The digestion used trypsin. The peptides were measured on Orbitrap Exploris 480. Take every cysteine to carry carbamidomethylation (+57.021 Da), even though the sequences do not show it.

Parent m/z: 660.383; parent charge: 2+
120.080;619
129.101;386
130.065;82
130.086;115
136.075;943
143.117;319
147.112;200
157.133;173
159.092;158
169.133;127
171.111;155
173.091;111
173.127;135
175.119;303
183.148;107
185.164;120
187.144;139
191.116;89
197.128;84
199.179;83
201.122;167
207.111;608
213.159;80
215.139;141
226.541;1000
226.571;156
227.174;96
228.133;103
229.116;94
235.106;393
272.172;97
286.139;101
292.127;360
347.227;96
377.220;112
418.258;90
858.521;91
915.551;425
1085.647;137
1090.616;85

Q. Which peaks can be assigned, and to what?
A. {"129.101": "y1-H2O", "130.086": "y1-NH3", "136.075": "imm(Y)", "147.112": "y1", "207.111": "a2", "228.133": "int. GIG", "235.106": "b2", "286.139": "int. IGD", "292.127": "b3", "347.227": "y3", "418.258": "y4", "858.521": "y8", "915.551": "y9", "1085.647": "y11"}

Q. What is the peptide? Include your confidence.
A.
1. YAGIGDIIVATVK (confident)